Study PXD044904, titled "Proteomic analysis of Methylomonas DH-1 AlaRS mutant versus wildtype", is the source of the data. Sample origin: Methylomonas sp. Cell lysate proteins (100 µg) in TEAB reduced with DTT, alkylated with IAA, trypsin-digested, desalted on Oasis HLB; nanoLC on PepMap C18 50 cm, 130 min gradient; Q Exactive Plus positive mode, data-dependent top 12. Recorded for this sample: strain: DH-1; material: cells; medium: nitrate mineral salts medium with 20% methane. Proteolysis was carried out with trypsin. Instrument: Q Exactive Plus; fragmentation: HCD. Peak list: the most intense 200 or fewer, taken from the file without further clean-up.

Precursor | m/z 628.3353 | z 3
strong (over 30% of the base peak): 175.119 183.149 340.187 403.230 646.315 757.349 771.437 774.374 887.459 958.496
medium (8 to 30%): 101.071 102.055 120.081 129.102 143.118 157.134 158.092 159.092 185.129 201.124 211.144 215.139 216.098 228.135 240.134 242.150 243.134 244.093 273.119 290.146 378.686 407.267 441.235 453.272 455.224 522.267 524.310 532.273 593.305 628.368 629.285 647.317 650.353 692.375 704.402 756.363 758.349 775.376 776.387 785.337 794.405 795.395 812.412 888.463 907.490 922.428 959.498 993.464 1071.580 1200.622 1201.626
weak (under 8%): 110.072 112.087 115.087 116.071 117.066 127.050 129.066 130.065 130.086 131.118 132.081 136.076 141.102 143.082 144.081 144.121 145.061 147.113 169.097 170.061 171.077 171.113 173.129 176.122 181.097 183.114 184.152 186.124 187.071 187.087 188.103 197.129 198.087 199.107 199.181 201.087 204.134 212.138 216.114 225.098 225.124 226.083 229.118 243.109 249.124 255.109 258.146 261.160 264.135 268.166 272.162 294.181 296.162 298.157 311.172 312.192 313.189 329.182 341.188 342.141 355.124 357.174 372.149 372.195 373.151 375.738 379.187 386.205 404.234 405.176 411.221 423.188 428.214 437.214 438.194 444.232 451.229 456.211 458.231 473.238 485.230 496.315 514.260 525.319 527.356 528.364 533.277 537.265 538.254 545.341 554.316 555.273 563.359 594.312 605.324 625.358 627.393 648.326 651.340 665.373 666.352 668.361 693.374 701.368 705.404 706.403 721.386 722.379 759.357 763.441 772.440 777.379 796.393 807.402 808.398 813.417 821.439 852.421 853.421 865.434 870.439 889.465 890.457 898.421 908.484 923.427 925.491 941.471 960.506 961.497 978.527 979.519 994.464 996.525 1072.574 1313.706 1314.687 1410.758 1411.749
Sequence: GSINTPLELAIQNEIDR - 99%
Modified residues: none | Calculated mass: 1881.9796 Da | Error: +2.4 ppm | Bond coverage: 14 of 16 | Observed mass: 1881.984 Da | Order taken from the database: G1-S2, N4-T5
Identified fragments:
imm Q 101.071
imm E 102.055
imm R-NH3 112.087
a2 117.066
b2-H2O 127.050
b2 145.061
int(LA-CO) 157.134
y1-NH3 158.092
int(TP-CO) 171.113
int(SI-CO) 173.129
y1 175.119
y1 13C 176.122
int(TP-H2O) 181.097
int(SI-H2O) 183.114
int(PL-CO) 183.149
int(PL-CO) 13C 184.152
int(LA) 185.129
int(NT-CO) 188.103
int(NT-H2O) 198.087
int(TP) 199.107
int(SI) 201.124
int(PL) 211.144
int(LE-CO) 215.139
int(NT) 216.098
int(LE-H2O) 225.124
int(NE-H2O) 226.083
int(IN) 228.135
int(ID) 229.118
b3-H2O 240.134
int(IQ) 242.150
int(QN) 243.109
int(LE) 243.134
int(NE) 244.093
b3 258.146
y2-NH3 273.119
y2 290.146
int(TPL-H2O) 294.181
int(INT-H2O) 311.172
int(TPL) 312.192
int(AIQ) 313.189
int(INT) 329.182
int(PLE) 340.187
int(PLE) 13C 341.188
int(NEI) 357.174
int(QNE) 372.149
y6-H2O^2 378.686
y6-H2O^2 13C 379.187
y3-NH3 386.205
y3 403.230
y3 13C 404.234
int(TPLE) 441.235
y7^2 444.232
int(PLEL) 453.272
b5-H2O 455.224
b5-NH3 456.211
b5 473.238
y4-H2O 514.260
int(PLELA) 524.310
int(PLELA) 13C 525.319
y4 532.273
y4 13C 533.277
y5 646.315
y5 13C 647.317
y5 13C2 648.326
b7-NH3 666.352
y6-H2O 756.363
y6-NH3 757.349
y6-NH3 13C 758.349
y6-NH3 13C2 759.357
y6 774.374
y6 13C 775.376
b8-H2O 794.405
b8-NH3 795.395
b8-NH3 13C 796.393
b8 812.412
b8 13C 813.417
y7-NH3 870.439
y7 887.459
y7 13C 888.463
y7 13C2 889.465
b9-H2O 907.490
b9 925.491
y8-NH3 941.471
y8 958.496
y8 13C 959.498
y8 13C2 960.506
b10-H2O 978.527
y9 1071.580
y9 13C 1072.574
y10 1200.622
y10 13C 1201.626
y11 1313.706
y12 1410.758
y12 13C 1411.749